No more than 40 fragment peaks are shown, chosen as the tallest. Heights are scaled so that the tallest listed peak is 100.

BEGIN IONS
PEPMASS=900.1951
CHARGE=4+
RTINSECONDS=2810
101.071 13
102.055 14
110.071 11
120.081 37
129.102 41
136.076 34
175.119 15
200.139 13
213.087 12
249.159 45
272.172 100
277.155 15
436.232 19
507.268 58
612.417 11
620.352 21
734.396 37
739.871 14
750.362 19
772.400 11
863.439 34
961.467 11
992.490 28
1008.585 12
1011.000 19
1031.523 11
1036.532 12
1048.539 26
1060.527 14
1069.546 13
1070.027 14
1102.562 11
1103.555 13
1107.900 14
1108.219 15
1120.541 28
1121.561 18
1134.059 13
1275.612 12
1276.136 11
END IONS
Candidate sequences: {"LYSEDLAKQPWFVVANKMDLEGAEENLANFR": "90%"}
Formula: C162H245N41O50S; Monoisotopic mass: 3596.7610 Da; Intensity explained: 58%; Backbone bonds with an ion: 14 of 30; Source protein: GTPase Obg (obg, B2UQ30); Location: 284-314; Protein's organism: Akkermansia muciniphila; Measured neutral mass: 3596.751 Da; Residues the ladder does not order: L1-Y2, S3-Q9, P10-W11, A15-E21, G22-A23, N29-F30
Explained peaks:
y1: 175.119
y3: 436.232
y4: 507.268
y5: 620.352
y6: 734.396
y7: 863.439
y8: 992.490
y10: 1120.541
y17++: 961.467
y18++: 1011.000
y19++: 1060.527
y20++: 1134.059
b2: 277.155
b9: 1048.539
b12++: 739.871
a2: 249.159
internal AK: 200.139
Imm-Q: 101.071
Imm-E: 102.055
Imm-F: 120.081
Imm-Y: 136.076

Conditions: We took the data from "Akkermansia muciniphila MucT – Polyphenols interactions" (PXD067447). Taxon: Akkermansia muciniphila ATCC BAA-835. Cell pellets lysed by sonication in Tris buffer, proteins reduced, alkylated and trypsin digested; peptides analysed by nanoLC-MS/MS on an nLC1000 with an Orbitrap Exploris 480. Experimental condition: strain: MucT (ATCC BAA-835); material: cells; medium: basal medium; treatment: vehicle control; time: 12 h. The digestion used trypsin. Spectra were acquired by HCD fragmentation; the instrument was Orbitrap Exploris 480.